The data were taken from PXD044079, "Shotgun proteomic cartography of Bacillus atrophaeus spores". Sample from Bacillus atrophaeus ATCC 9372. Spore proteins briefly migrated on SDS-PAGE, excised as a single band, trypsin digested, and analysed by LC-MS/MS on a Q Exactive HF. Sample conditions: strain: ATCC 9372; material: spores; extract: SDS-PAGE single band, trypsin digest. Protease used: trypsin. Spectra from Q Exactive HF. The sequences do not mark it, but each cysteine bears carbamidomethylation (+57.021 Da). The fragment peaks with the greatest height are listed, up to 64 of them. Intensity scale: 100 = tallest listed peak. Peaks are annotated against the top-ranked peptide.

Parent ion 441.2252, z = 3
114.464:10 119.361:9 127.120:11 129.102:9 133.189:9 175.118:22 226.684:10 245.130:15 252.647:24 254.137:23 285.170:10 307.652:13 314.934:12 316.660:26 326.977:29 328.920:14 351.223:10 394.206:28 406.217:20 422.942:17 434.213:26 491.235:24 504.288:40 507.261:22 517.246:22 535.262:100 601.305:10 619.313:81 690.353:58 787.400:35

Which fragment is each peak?
175.118 = y1, 252.647 = y4^2, 307.652 = b6-18^2, 316.660 = b6^2, 394.206 = y7^2, 406.217 = a4, 434.213 = b4, 504.288 = y4, 517.246 = b5-18, 535.262 = b5, 601.305 = y5-18, 619.313 = y5, 690.353 = y6, 787.400 = y7

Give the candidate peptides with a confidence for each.
GRGYTPADSNKR 99%

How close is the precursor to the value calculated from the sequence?
By calculation the m/z is 441.2251, which means an error of +0.2 ppm.

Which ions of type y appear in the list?
y1, y4, y5, y6 and y7.

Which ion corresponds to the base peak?
You are looking at b5 at m/z 535.262, which corresponds to the first 5 residues (GRGYT), charge 1+.

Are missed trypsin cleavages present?
Cleavage did not occur after R2 and K11; the total is 2.